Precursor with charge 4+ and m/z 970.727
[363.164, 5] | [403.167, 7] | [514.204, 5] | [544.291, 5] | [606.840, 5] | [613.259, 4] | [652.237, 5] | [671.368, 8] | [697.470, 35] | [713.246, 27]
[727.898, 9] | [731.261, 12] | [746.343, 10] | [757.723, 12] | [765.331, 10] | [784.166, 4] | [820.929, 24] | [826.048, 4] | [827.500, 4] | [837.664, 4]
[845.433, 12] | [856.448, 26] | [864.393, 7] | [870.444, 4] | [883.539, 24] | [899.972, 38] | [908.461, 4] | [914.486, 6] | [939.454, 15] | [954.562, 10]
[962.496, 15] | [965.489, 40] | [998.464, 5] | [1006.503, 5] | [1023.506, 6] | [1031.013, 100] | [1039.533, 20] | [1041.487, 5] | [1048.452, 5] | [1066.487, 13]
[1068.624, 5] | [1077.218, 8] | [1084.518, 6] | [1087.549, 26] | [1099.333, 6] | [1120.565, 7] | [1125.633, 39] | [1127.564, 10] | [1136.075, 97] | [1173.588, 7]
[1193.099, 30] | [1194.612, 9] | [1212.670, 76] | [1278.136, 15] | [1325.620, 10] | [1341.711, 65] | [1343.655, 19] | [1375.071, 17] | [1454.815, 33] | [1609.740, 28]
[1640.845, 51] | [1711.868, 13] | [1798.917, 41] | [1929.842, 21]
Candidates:
* SFQC[+57.0215]ELVMAKMGINPIMMSAGELESGNAGEPAKLIR: 99%
Theoretical neutral mass: 3878.8861 Da
Share of listed intensity explained: 80%
Bonds covered: 24 of 35
Neutral mass: 3878.879 Da
Identified fragments: 363.164 [b3]; 403.167 [int C[+57.0215]EL]; 606.840 [y12²⁺]; 652.237 [b5]; 671.368 [y13²⁺]; 697.470 [y6]; 727.898 [y14²⁺]; 757.723 [y22³⁺]; 765.331 [b6]; 820.929 [y16²⁺]; 856.448 [y17²⁺]; 864.393 [b7]; 883.539 [y8]; 899.972 [y18²⁺]; 954.562 [y9]; 962.496 [y28³⁺]; 965.489 [y19²⁺]; 1031.013 [y20²⁺]; 1041.487 [b18²⁺]; 1048.452 [b9-H2O]; 1066.487 [b9]; 1068.624 [y10]; 1087.549 [y21²⁺]; 1125.633 [y11]; 1127.564 [y22-NH3²⁺]; 1136.075 [y22²⁺]; 1193.099 [y23²⁺]; 1212.670 [y12]; 1278.136 [y25²⁺]; 1325.620 [b11]; 1341.711 [y13]; 1343.655 [y26²⁺]; 1454.815 [y14]; 1609.740 [b14]; 1640.845 [y16]; 1711.868 [y17]; 1798.917 [y18]

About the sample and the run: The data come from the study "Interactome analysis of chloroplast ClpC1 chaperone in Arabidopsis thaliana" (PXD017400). This sample is of Arabidopsis thaliana origin. The sample: material: rosette leaf, StrepTactin affinity eluate. Protease: trypsin. These spectra were measured on Q Exactive.